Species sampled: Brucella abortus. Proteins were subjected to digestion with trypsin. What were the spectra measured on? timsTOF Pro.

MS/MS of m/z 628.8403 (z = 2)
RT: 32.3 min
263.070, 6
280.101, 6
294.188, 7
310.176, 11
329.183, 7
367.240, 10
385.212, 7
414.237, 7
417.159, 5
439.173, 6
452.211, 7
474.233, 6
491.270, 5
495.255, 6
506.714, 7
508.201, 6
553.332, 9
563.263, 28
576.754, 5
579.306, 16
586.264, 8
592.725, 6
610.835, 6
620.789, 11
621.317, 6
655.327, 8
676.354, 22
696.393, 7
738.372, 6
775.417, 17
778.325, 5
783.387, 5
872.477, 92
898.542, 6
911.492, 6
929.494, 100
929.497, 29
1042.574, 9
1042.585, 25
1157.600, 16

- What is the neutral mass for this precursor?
  A neutral mass of 1255.666 Da follows from (m/z − 1.00728) × 2.

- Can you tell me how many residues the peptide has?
  12 amino acid residues.

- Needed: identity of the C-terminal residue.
  Lysine [K].

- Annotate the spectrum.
  563.26 = y5 | 676.35 = y6 | 775.42 = y7 | 872.48 = y8 | 929.49 = y9 | 1042.57 = y10 | 1157.60 = y11 | 579.31 = y11^2+ | 385.21 = b4 | 329.18 = y3-18 | 911.49 = y9-18 | 310.18 = b3-18 | 417.16 = int(TDEA) | 655.33 = int(PVITDE)

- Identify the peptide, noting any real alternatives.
  VDIGPVITDEAK (99%)